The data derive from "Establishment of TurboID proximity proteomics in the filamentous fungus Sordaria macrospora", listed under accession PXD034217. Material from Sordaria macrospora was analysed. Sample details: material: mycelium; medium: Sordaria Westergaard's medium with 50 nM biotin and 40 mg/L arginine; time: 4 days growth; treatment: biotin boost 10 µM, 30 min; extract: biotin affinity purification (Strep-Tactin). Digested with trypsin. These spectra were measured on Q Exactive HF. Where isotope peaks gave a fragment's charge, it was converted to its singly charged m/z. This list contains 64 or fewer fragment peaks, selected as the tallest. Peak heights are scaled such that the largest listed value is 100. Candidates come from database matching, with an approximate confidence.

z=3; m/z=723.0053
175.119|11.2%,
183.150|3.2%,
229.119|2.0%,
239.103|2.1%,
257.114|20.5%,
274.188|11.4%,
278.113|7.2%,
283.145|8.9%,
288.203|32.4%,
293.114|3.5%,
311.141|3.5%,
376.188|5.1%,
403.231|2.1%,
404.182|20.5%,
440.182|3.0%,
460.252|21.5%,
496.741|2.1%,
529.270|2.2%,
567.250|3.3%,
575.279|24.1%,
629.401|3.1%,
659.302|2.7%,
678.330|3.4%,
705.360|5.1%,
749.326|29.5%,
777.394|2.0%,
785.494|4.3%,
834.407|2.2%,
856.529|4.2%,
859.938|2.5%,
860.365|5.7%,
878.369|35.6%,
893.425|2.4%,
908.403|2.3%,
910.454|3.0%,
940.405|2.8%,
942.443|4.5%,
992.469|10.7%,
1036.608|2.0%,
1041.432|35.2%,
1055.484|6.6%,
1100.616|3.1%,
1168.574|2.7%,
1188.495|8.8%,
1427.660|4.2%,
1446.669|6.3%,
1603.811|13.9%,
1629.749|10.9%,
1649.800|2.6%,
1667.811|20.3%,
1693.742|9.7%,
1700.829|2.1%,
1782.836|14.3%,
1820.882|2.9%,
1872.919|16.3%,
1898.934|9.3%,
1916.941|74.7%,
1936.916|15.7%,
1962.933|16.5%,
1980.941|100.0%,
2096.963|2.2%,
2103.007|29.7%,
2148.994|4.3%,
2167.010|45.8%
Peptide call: not identified
Precursor neutral mass: 2165.994 Da